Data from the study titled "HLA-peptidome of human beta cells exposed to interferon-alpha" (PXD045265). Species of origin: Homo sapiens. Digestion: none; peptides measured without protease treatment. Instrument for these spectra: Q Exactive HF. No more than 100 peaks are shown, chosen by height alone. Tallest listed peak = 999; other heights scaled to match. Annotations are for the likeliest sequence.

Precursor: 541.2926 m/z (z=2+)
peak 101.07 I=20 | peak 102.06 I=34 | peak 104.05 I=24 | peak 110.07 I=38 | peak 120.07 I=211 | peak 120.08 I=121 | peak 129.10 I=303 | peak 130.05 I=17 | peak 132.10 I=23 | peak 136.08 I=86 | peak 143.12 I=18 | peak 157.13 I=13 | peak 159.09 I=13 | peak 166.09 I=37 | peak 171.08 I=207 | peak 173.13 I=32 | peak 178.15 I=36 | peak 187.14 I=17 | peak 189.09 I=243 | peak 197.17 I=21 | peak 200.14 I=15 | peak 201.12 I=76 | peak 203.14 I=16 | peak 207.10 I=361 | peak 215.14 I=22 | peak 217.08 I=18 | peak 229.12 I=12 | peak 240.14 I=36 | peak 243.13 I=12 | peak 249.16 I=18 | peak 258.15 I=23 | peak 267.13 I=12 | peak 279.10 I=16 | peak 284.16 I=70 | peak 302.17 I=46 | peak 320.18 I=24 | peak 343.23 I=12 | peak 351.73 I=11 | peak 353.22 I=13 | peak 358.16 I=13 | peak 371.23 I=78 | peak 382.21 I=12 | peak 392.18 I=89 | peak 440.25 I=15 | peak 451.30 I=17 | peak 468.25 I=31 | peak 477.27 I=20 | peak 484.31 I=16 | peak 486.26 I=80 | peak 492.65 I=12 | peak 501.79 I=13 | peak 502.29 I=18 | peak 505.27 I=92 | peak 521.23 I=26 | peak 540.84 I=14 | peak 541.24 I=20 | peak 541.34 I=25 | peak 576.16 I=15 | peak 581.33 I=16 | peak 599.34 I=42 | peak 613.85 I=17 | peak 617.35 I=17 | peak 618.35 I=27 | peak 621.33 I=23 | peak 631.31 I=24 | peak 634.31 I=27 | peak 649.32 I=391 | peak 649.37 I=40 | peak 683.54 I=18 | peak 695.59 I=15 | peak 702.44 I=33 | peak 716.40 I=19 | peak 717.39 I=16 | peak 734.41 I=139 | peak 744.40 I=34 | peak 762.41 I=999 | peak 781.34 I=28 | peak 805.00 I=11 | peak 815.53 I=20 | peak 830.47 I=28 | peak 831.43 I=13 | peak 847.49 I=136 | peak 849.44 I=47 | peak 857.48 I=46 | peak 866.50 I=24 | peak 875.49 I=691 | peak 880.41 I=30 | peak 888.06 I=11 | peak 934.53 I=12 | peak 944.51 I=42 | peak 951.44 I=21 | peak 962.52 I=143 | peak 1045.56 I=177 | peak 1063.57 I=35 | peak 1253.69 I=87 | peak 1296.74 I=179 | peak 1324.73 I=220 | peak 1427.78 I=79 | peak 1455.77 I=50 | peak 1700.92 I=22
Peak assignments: 762.41 (b6), 875.49 (b7), 649.32 (b5), 207.10 (y2), 189.09 (y2-H2O), 120.07 (y1), 962.52 (b8), 734.41 (a6), 847.49 (a7), 505.27 (int IDYI), 392.18 (int IDY), 136.08 (immonium Y), 486.26 (b4), 371.23 (b3), 201.12 (int LS), 857.48 (b7-H2O), 302.17 (y3-H2O), 944.51 (b8-H2O), 240.14 (b2-H2O), 102.06 (y1-H2O), 744.40 (b6-H2O), 173.13 (int LS-CO), 468.25 (b4-H2O), 521.23 (int EIDY), 631.31 (b5-H2O), 320.18 (y3), 258.15 (b2), 621.33 (a5), 215.14 (int EI-CO), 477.27 (int YILS), 279.10 (int DY), 353.22 (b3-H2O), 358.16 (int EID), 343.23 (a3), 243.13 (int EI), 229.12 (int ID), 934.53 (a8)
Sequences that fit:
  KEIDYILST (prob. 99%)
Error: +0.3 ppm
Backbone bonds with an ion: 7 of 8
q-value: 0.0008
From protein: TPR and ankyrin repeat-containing protein 1 (TRANK1, O15050)
Protein's organism: Homo sapiens
Precursor neutral mass: 1080.571 Da